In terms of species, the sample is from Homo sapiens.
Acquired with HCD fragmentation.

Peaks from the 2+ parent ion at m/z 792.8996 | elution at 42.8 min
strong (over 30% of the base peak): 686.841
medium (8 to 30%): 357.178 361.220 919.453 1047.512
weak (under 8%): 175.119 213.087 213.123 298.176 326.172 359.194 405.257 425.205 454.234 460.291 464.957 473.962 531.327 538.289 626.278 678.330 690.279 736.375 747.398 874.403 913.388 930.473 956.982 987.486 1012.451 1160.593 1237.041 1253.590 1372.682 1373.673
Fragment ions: y1 +R 175.119; y3 +SV 361.220; y4 +V 460.291; y5 +A 531.327; y7 +SE 747.398; y9 +GD 919.453; y10 +Q 1047.512; y11 +I 1160.593; y13 +PD 1372.682; y13(2+) 686.841; y14(2+) +V 736.375; b2 +[Acetyl]-AV 213.123; b4 +PD 425.205; b5 +I 538.289; y13-NH3(2+) 678.330; internal-PD 213.087; internal-PDI 326.172; internal-DIQ 357.178; internal-PDIQ 454.234; internal-PDIQGD 626.278; y13 13C 1373.673
Possible sequences:
#1 [Acetyl]-AVPDIQGDSEAVSVR (prob. 99%)
Chemical formula: C66H109N19O26
Error: +3.5 ppm
Matched intensity: 91%
Source protein: cAMP-dependent protein kinase inhibitor gamma (PKIG, Q9Y2B9)
Residues: 22-36
Species: Homo sapiens
Neutral mass: 1583.785 Da